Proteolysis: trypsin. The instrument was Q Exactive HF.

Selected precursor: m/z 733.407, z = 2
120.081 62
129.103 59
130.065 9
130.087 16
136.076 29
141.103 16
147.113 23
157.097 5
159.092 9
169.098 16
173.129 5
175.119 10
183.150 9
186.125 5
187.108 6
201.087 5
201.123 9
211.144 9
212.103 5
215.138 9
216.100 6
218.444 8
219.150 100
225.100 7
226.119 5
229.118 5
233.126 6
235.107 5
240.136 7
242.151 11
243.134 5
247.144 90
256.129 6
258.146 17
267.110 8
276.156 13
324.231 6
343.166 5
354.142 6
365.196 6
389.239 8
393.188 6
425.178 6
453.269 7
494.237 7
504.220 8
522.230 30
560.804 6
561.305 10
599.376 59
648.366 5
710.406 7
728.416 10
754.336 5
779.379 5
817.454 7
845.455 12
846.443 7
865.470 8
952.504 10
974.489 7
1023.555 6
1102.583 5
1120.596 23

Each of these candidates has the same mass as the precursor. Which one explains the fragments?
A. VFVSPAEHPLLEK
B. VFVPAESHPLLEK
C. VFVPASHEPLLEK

C

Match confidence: 0.99
Fragment assignments:
ion	m/z
y1	147.113
y2	276.156
y3	389.239
y5	599.376
y6	728.416
y7	865.470
y8	952.504
y9	1023.555
y10	1120.596
y10 2+	560.804
b2	247.144
y1-H2O	129.103
y1-NH3	130.087
y2-H2O	258.146
y6-H2O	710.406
y10-H2O	1102.583
a2	219.150
int PA-CO	141.103
int PA	169.098
int PL-CO	183.150
int PL	211.144
int LE-CO	215.138
int SH	225.100
int LE	243.134
int PAS	256.129
int HE	267.110
int SHE	354.142
int PASH	393.188
int ASHE	425.178
int EPLL	453.269
int PASHE	522.230
imm. F	120.081